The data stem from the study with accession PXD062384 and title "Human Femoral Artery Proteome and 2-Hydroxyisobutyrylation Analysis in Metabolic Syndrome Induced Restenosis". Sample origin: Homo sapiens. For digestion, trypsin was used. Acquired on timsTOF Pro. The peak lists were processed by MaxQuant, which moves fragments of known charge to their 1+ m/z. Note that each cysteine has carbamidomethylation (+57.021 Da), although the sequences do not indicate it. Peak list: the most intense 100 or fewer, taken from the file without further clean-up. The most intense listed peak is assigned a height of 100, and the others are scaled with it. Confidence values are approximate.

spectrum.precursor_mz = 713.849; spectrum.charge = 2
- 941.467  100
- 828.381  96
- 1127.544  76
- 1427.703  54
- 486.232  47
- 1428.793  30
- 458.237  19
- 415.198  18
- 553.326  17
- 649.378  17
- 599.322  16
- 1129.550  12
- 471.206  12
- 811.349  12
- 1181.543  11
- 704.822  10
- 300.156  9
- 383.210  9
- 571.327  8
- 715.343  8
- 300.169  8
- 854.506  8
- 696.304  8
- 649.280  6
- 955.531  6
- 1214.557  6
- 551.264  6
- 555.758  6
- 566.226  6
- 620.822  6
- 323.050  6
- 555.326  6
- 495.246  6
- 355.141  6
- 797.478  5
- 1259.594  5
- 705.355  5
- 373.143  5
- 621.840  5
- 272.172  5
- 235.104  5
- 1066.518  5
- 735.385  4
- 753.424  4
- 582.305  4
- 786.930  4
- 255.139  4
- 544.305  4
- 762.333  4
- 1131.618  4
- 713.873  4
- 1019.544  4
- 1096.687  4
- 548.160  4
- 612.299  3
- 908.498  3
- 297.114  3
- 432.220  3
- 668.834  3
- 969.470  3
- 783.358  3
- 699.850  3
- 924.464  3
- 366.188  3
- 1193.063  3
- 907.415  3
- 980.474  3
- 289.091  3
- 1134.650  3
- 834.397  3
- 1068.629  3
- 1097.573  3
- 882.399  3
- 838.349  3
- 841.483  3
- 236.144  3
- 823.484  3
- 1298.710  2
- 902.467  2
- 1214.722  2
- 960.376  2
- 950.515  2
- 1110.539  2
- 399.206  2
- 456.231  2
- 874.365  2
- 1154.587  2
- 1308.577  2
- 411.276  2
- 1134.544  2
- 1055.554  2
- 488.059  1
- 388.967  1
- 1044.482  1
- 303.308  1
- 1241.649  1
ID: N[Deamidated]AIWIDCGIHAR
Estimated confidence: 95%
Mods: deamidation on N1
Elemental formula: C62H95N19O18S
Intensity explained: 54%
Cleavages seen: 7 of 11
Neutral mass: 1425.683 Da
Residues whose order the peaks leave open: N1-A2, D6-C7, G8-I9, A11-R12
Ion assignments:
300.16 → b3
366.19 → y3-NH3
383.21 → y3
415.20 → int. WID
458.24 → a4
486.23 → b4
553.33 → y5
555.76 → y9-NH3 2+
571.33 → a5
582.31 → b5-NH3
599.32 → b5
612.30 → y10-NH3 2+
620.82 → y10 2+
811.35 → y7-NH3
828.38 → y7
874.37 → b7
941.47 → y8
1044.48 → b9
1127.54 → y9
1181.54 → b10